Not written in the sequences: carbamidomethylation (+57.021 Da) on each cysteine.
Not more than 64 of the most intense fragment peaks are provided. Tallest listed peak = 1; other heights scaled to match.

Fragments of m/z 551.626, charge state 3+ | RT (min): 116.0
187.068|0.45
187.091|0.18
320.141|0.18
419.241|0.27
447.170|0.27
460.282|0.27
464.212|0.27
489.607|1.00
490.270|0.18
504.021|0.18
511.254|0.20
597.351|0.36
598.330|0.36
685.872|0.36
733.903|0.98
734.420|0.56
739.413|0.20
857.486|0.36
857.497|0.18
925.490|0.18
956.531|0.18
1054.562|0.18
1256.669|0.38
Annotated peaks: 460.282 = y4+, 857.486 = y7+, 1256.669 = y11+, 733.903 = y13++, 489.607 = y13+++, 187.068 = b2+, 511.254 = b5+, 1054.562 = y9-NH3+
Proposed peptide: DAPLNADVFLHELAK
Assignment confidence: probable
Not ruled out: nothing close
Theoretical neutral mass: 1651.8570 Da | Share of listed intensity explained: 50% | Bonds covered: 5 of 14 | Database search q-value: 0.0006 | Neutral mass: 1651.856 Da

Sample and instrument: Taxonomy: Fasciola hepatica. Recorded for this sample: material: extracellular vesicles from excretory-secretory products; time: adult stage, 5 h culture; extract: gravity flow dialysis isolation. Cleavage enzyme: trypsin.